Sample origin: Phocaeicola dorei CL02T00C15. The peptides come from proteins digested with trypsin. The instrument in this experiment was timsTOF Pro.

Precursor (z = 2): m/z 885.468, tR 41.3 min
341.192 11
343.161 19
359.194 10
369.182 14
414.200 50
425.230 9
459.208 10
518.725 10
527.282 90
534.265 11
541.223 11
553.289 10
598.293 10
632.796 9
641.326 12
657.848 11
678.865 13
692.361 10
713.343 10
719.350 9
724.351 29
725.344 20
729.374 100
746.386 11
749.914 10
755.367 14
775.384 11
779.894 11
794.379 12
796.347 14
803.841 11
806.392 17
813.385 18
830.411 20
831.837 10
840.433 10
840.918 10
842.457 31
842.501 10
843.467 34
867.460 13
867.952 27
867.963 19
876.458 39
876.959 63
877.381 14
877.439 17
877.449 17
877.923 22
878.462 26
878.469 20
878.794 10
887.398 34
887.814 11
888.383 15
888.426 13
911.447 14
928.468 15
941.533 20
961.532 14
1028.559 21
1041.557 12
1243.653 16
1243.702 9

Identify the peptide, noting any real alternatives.
EAAAAINTSVLPVEAEGK - 98%

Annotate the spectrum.
y7 729.374, y8 +L 842.457, y9 +V 941.533, y10 +S 1028.559, y12 +NT 1243.653, y13^2+ +I 678.865, y15^2+ +AA 749.914, b4 343.161, b5 +A 414.200, b6 +I 527.282, b7 +N 641.326, b10 +TSV 928.468, b11 +L 1041.557, b8-18 724.351, b8-17 725.344, b10-17 911.447, precursor-18^2+ 876.458, precursor-17^2+ 876.959

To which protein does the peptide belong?
SusD/RagB family nutrient-binding outer membrane lipoprotein (DWW04_06940, A0A412ZH52), residues 181 to 198 (not unique: other genes encoding it, 5).

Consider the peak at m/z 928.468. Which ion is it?
The annotation at m/z 928.468 is b10, which stands for the first 10 residues (EAAAAINTSV), charge 1+.